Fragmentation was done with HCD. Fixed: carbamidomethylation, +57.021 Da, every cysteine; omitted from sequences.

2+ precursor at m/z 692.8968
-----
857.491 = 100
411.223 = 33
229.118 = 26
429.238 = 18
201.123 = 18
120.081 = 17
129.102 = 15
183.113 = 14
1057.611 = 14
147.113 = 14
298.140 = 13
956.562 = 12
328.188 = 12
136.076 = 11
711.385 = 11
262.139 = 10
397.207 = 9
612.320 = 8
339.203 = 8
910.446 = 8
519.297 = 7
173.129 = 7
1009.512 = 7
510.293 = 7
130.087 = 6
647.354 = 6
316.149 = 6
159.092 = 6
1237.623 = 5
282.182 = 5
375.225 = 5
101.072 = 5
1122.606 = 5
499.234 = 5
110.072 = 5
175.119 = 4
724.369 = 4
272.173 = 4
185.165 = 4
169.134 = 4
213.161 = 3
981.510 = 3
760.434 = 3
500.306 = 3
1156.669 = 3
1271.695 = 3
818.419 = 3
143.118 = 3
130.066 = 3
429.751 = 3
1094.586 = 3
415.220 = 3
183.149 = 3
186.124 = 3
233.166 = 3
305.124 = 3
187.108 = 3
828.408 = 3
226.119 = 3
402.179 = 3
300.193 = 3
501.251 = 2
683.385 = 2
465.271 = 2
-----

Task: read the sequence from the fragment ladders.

The precursor is at m/z 692.8968, its charge is 2+, and its neutral mass is 1383.779 Da.

Reading the y ions from the C-terminus, with water plus a proton (19.018) as the start:
y1 147.113: +128.095 = K
y? 519.297: +372.184 = a gap that this step does not resolve
y? 647.354: +128.057 = Q
y? 760.434: +113.080 = L/I
y? 857.491: +97.057 = P
y? 956.562: +99.071 = V
y? 1057.611: +101.049 = T
y? 1156.669: +99.058 = V
y? 1271.695: +115.026 = D
MH+ - last y ion: 113.09 = L/I

Reading from the N-terminal end, the b series starts at a proton (1.007):
b2 229.118: +228.111 = a gap (could be D + L/I, or E + V, or M + P, in either order)
b3 328.188: +99.070 = V
b4 429.238: +101.050 = T

The steps fix LDVTVPLQ[372.184 Da]K, where a mass stands for residues that they leave open. Mass does not tell L from I, so L stands for either.

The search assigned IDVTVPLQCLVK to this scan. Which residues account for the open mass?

372.184: C[Carbamidomethyl]LV, 372.183 by calculation
The peptide's calculated mass is 1383.780 Da.

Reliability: high
Labelled peaks: 147.113 y1, 519.297 y4, 647.354 y5, 760.434 y6, 857.491 y7, 956.562 y8, 1057.611 y9, 1156.669 y10, 1271.695 y11, 229.118 b2, 328.188 b3, 429.238 b4, 129.102 y1-H2O, 130.087 y1-NH3, 411.223 b4-H2O, 510.293 b5-H2O, 1009.512 b9-NH3, 201.123 a2, 300.193 a3, 185.165 int(LV-CO), 213.161 int(LV), 298.140 int(DVT-H2O), 316.149 int(DVT), 339.203 int(PLQ), 402.179 int(LQC), 415.220 int(DVTV), 499.234 int(PLQC), 501.251 int(QCLV), 612.320 int(PLQCL), 711.385 int(PLQCLV), 101.072 imm Q